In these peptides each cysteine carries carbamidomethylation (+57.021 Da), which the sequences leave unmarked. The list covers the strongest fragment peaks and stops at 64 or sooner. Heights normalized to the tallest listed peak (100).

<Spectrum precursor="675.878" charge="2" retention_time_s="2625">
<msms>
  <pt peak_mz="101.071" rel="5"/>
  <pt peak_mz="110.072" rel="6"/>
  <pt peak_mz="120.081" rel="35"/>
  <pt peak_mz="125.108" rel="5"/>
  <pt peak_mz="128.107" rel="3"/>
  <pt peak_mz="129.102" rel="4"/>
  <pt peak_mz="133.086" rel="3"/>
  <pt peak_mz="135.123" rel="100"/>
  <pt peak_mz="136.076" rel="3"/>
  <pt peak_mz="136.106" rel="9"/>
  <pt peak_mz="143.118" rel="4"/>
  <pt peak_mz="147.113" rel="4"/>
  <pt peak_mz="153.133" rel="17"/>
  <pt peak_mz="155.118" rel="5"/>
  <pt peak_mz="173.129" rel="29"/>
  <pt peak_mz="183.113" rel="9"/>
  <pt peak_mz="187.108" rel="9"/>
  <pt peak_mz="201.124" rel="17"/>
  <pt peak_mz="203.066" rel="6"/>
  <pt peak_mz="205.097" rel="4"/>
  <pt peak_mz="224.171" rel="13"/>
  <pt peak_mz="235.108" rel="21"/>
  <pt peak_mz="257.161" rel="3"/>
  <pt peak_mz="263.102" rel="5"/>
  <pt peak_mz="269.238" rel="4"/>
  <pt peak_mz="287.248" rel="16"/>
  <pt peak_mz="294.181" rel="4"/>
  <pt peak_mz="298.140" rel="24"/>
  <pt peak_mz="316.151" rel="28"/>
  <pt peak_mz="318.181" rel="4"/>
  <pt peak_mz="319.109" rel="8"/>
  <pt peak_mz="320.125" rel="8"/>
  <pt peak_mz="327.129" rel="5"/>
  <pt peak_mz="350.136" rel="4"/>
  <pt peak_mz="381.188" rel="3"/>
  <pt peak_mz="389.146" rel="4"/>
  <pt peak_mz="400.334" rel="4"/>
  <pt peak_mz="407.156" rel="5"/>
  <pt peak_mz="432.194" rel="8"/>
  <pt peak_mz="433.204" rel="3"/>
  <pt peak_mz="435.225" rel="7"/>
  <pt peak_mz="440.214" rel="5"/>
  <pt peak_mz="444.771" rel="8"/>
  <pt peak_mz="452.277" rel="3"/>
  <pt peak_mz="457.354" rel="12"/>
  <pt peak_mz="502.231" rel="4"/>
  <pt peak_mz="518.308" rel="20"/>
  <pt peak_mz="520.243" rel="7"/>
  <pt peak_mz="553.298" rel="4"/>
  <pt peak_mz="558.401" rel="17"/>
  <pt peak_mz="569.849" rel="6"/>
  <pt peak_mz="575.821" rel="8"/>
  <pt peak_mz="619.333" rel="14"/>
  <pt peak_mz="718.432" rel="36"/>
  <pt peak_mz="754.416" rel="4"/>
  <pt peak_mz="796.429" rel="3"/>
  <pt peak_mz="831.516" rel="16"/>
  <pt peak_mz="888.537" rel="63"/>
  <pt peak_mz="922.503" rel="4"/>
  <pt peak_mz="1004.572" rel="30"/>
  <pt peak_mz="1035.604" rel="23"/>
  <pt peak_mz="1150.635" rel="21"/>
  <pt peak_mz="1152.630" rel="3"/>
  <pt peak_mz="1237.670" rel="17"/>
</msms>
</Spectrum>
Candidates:
1. LSDFGLCTGLK[Label:13C(6)]K[Label:13C(6)] | firm, 99%
Elemental formula: C47[13C]12H99N15O18S
Matched intensity: 80%
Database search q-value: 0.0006
Measured neutral mass: 1349.741 Da
Order not fixed by the main ion series: none
Peak assignments: 153.13 = y1, 287.25 = y2, 400.33 = y3, 457.35 = y4, 558.40 = y5, 718.43 = y6, 831.52 = y7, 888.54 = y8, 444.77 = y8²⁺, 1035.60 = y9, 518.31 = y9²⁺, 1150.64 = y10, 575.82 = y10²⁺, 1237.67 = y11, 619.33 = y11²⁺, 201.12 = b2, 316.15 = b3, 520.24 = b5, 135.12 = y1-H2O, 136.11 = y1-NH3, 269.24 = y2-H2O, 183.11 = b2-H2O, 298.14 = b3-H2O, 502.23 = b5-H2O, 173.13 = a2, 203.07 = int SD, 205.10 = int FG, 235.11 = int DF-CO, 263.10 = int DF, 318.18 = int FGL, 319.11 = int CTG, 320.13 = int DFG, 350.14 = int SDF, 407.16 = int SDFG, 432.19 = int GLCT, 120.08 = imm. F

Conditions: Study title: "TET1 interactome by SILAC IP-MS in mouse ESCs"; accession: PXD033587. This one is from Mus musculus. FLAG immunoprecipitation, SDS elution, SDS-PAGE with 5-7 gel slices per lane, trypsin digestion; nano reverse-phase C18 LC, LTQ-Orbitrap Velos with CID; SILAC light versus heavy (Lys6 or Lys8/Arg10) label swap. Sample conditions: material: embryonic stem cells; silac mix: Tet1 FLAG IP (light) vs empty vector IP (heavy). Digestion protease: trypsin. Acquired on LTQ Orbitrap Velos with HCD.